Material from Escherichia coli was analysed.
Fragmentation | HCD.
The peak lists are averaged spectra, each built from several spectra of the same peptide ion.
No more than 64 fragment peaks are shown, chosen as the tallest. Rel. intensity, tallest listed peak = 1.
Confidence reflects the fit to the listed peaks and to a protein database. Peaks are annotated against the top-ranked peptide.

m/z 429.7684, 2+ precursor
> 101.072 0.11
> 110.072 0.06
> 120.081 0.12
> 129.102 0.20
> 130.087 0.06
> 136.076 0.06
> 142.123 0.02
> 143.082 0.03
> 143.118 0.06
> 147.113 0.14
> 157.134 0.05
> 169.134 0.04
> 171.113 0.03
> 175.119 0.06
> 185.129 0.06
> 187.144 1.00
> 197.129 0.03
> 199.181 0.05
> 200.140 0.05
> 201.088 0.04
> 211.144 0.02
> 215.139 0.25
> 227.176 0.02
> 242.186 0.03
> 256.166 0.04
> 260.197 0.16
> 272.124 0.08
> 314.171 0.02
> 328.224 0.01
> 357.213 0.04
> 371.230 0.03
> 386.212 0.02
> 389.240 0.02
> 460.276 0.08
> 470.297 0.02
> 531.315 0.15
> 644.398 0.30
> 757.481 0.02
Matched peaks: [(129.102, "y1-H2O"), (130.087, "y1-NH3"), (143.082, "int. AA"), (147.113, "y1"), (157.134, "int. LA-CO"), (185.129, "int. LA"), (187.144, "a2"), (197.129, "b2-H2O"), (199.181, "int. LL-CO"), (201.088, "int. AE"), (215.139, "b2"), (227.176, "int. LL"), (242.186, "y2-H2O"), (256.166, "int. LAA"), (260.197, "y2"), (272.124, "int. AAE"), (314.171, "int. AEI"), (328.224, "b3"), (371.230, "y3-H2O"), (389.240, "y3"), (460.276, "y4"), (470.297, "b5"), (531.315, "y5"), (644.398, "y6"), (757.481, "y7")]
ID: TLLAAEIK - confident
Modifications: none
Cleavages seen: 7 of 7